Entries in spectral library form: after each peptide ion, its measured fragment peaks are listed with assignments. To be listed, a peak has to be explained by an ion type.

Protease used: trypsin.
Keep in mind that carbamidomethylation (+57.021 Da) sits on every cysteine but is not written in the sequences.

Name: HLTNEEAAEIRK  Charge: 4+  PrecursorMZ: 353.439
peak(84.081, 294) [Imm-K-NH3] peak(86.098, 304) [Imm-L/I] peak(110.074, 402) [Imm-H] peak(129.100, 196) [y1-H2O] peak(223.154, 304) [a2]
peak(251.149, 999) [b2] peak(308.688, 402) [y5(2+)] peak(334.194, 500) [b3-H2O] peak(344.214, 402) [y6(2+)] peak(399.716, 304) [y7-H2O(2+)]
peak(408.737, 304) [y7(2+)] peak(416.292, 901) [y3] peak(545.329, 695) [y4] peak(799.461, 588) [y7-NH3]
ID confidence: 99%

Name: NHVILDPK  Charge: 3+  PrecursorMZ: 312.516
peak(86.095, 164) [Imm-L/I] peak(236.640, 164) [y4(2+)] peak(244.168, 999) [y2] peak(252.108, 328) [b2] peak(289.173, 328) [b5(2+)]
peak(342.203, 164) [int ILD] peak(351.172, 672) [b3] peak(359.193, 164) [y3] peak(395.214, 164) [b7(2+)] peak(464.252, 672) [b4]
peak(472.281, 328) [y4]
ID confidence: 99%

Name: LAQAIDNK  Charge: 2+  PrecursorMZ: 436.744
peak(84.045, 161) [Imm-Q-NH3] peak(86.100, 322) [a1] peak(101.073, 322) [Imm-Q] peak(157.128, 322) [a2] peak(185.122, 322) [b2]
peak(243.141, 322) [y2-H2O] peak(261.148, 484) [y2] peak(313.193, 645) [b3] peak(335.689, 322) [y6-H2O(2+)] peak(344.683, 322) [y6(2+)]
peak(359.148, 161) [y3-NH3] peak(376.190, 484) [y3] peak(384.226, 322) [b4] peak(428.243, 161) [precursor-NH3(2+)] peak(489.258, 645) [y4]
peak(560.310, 999) [y5] peak(671.348, 484) [y6-NH3] peak(688.371, 999) [y6] peak(759.377, 645) [y7]
ID confidence: 99%

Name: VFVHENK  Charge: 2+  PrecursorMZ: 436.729
peak(102.054, 333) [Imm-E] peak(110.069, 666) [Imm-H] peak(120.078, 333) [Imm-F] peak(129.105, 500) [y1-H2O] peak(130.081, 500) [y1-NH3]
peak(147.116, 833) [y1] peak(219.150, 833) [a2] peak(247.137, 500) [b2] peak(261.154, 500) [y2] peak(313.661, 333) [y5(2+)]
peak(372.174, 500) [y3-H2O] peak(390.206, 666) [y3] peak(527.253, 999) [y4] peak(626.330, 833) [y5] peak(773.383, 666) [y6]
ID confidence: 90%